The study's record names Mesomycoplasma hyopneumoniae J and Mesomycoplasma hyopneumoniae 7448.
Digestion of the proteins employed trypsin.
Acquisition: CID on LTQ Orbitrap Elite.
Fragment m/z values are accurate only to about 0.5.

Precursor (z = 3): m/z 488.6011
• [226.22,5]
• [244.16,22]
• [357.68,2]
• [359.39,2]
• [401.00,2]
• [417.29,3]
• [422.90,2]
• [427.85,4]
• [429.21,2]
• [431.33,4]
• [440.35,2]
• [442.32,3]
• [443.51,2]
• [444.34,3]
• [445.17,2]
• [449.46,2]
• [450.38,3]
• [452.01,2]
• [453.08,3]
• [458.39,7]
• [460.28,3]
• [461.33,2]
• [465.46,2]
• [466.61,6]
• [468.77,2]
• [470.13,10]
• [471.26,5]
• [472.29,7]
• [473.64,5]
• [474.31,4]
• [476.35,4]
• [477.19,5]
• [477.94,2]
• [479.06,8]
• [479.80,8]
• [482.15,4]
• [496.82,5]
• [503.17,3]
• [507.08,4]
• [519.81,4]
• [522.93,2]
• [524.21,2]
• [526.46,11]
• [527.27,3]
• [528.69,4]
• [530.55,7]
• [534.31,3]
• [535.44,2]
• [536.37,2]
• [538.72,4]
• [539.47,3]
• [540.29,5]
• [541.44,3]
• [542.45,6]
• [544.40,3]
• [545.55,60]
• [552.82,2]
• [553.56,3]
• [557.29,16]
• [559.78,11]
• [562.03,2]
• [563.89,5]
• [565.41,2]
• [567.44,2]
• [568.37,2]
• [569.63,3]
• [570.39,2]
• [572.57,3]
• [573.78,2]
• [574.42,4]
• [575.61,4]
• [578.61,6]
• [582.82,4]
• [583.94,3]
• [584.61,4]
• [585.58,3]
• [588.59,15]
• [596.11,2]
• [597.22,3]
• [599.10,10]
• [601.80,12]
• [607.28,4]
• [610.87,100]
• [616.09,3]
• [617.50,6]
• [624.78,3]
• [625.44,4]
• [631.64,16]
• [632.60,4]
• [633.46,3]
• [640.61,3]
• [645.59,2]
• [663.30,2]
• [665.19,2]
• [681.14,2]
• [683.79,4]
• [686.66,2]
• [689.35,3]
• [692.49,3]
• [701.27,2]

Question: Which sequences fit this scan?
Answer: PKYEIM[+15.9949]TILDPK (99%)

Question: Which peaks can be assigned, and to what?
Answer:
m/z 244.16: y2
m/z 472.29: y4
m/z 610.87: b10^2+
m/z 601.80: b10-18^2+

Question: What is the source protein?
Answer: Small ribosomal subunit protein bS6 (rpsF, Q4AA43, Mesomycoplasma hyopneumoniae), residues 2 to 13.

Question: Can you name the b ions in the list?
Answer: b10.

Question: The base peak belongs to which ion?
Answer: The identity of the m/z 610.87 peak is b10^2+: the first 10 residues (PKYEIMTILD), charge 2+.